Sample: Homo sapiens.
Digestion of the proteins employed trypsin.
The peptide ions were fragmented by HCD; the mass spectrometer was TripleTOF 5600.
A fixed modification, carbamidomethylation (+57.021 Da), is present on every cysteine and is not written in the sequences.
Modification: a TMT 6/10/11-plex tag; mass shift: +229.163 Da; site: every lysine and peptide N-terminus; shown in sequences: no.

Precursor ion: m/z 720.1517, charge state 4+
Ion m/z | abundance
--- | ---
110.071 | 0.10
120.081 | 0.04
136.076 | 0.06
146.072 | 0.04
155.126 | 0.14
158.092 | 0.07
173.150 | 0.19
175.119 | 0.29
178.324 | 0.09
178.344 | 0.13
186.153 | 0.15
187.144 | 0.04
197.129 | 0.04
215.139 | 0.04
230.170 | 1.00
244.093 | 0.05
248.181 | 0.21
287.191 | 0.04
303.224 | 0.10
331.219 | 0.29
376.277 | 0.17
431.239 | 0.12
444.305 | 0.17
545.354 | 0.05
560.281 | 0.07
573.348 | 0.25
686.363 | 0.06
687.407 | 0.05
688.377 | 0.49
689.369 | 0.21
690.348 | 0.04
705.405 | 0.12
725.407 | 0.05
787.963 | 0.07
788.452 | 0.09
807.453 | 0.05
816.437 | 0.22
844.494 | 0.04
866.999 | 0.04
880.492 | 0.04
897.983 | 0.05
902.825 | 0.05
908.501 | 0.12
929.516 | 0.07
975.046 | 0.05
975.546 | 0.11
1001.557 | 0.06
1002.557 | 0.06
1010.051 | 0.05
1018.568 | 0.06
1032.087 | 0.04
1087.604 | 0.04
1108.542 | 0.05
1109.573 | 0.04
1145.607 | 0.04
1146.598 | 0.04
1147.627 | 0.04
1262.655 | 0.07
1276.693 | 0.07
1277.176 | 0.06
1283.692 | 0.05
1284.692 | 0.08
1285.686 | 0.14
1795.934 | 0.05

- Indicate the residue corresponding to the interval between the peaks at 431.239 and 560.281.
  Taking the difference yields 129.042, in agreement with glutamate (E), residue mass 129.043.

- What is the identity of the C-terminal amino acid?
  R, that is, arginine.

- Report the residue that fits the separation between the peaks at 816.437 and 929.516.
  Observed difference: 113.079. Matching residue: leucine or isoleucine (L/I). Residue mass: 113.084.

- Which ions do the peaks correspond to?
  175.119 = y1, 431.239 = y3, 560.281 = y4, 1262.655 = y8, 866.999 = y10++, 975.046 = y12++, 331.219 = b1, 444.305 = b2, 573.348 = b3, 688.377 = b4, 816.437 = b5, 929.516 = b6, 1145.607 = b8, 687.407 = b12+++, 158.092 = y1-NH3, 303.224 = a1, 545.354 = a3, 230.170 = cleaved tag, 975.546 = y12++ isotope

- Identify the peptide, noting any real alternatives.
  TLEDQLSELKSKEEEQQR
Conf.: firm

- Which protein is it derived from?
  Myosin-2 (MYH2, Q9UKX2), residues 1257 to 1274.

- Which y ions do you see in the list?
  y1, y3, y4, y8, y10 and y12.

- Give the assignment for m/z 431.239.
  What appears at m/z 431.239 is y3, namely the last 3 residues (QQR), charge 1+.